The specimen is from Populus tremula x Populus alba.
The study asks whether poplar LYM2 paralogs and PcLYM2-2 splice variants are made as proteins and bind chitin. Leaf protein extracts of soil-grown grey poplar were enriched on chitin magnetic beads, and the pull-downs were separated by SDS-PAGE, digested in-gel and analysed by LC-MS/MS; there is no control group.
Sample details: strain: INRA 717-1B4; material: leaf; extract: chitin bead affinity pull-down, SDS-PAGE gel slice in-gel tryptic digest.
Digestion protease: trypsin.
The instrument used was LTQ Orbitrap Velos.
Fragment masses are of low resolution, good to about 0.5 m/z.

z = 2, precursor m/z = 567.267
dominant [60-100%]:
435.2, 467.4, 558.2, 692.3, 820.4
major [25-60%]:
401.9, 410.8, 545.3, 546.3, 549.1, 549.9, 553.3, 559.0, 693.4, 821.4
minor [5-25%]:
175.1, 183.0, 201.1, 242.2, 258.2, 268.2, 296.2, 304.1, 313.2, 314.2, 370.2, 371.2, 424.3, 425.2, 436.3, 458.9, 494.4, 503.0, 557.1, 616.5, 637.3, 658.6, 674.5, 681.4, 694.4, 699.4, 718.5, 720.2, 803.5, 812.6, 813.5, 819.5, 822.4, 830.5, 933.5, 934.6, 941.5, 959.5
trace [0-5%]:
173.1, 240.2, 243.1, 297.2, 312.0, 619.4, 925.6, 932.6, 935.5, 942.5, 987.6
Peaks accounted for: a2 at 173.1 | y1 at 175.1 | b2-H2O at 183.0 | b2 at 201.1 | b3-H2O at 296.2 | y2 at 304.1 | b3 at 314.2 | y6++ at 410.8 | b4-H2O at 424.3 | y3 at 435.2 | y3 M+1 at 436.3 | y7++ at 467.4 | y8++ at 503.0 | b5-H2O at 553.3 | parent-H2O++ at 558.2 | b6-H2O at 681.4 | y5 at 692.3 | y5 M+1 at 693.4 | b6 at 699.4 | y6 at 820.4 | y6 M+1 at 821.4 | b7 at 830.5 | y7 at 933.5 | y7 M+1 at 934.6 | b8-H2O at 941.5 | b8 at 959.5
Top hit: EAIQEQMER
Probability correct: 0.99
Alternative assignments: none found
Mods: none | Monoisotopic mass: 1132.5183 Da | Share of listed intensity explained: 60%